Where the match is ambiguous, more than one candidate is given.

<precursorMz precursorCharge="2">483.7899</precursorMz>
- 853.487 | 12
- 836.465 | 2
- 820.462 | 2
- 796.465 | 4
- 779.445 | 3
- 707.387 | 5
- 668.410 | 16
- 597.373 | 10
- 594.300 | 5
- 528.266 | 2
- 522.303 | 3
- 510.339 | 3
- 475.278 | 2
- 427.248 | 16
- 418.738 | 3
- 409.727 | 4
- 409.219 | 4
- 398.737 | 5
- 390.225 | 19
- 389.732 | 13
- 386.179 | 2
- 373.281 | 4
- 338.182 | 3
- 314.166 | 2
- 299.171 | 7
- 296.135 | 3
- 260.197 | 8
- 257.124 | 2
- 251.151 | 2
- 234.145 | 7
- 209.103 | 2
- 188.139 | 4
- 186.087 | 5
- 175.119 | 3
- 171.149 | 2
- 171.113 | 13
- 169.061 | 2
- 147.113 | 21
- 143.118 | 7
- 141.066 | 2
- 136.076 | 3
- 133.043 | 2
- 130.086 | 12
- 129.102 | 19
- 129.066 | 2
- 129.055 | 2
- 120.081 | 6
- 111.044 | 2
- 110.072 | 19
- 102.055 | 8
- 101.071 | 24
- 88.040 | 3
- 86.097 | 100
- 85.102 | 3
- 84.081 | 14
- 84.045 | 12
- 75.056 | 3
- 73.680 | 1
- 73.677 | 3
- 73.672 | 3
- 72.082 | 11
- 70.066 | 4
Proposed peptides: {"LGQASHLLK": "confident"}
Calculated mass: 965.5658 Da | Protein: Malate synthase (NEMVEDRAFT_v1g160432, A7RM90) | Location: 495-503 | Neutral mass: 965.565 Da | Order not fixed by the main ion series: none
Fragment assignments: {"y1": 147.113, "y2": 260.197, "y3": 373.281, "y4": 510.339, "y5": 597.373, "y6": 668.410, "y7": 796.465, "y7^2": 398.737, "y8": 853.487, "y8^2": 427.248, "b2": 171.113, "b3": 299.171, "b6": 594.300, "b7": 707.387, "b8": 820.462, "y1-18": 129.102, "y1-17": 130.086, "y7-17": 779.445, "y7-18^2": 389.732, "y7-17^2": 390.225, "y8-17": 836.465, "y8-17^2": 418.738, "a2": 143.118, "precursor-17^2": 475.278, "internal GQ": 186.087, "internal HL": 251.151, "internal GQA": 257.124, "internal ASH": 296.135, "internal SHL": 338.182, "internal ASHL": 409.219, "imm. Q-17": 84.045, "imm. K-17": 84.081, "imm. L/I": 86.097, "imm. Q": 101.071, "imm. H": 110.072}

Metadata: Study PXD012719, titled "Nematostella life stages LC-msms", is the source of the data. The specimen is from Nematostella vectensis. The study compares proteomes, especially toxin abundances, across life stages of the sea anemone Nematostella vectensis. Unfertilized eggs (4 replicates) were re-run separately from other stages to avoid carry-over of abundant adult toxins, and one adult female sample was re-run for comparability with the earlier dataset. Cleavage enzyme: trypsin. The instrument in this experiment was Q Exactive; ions were fragmented by HCD.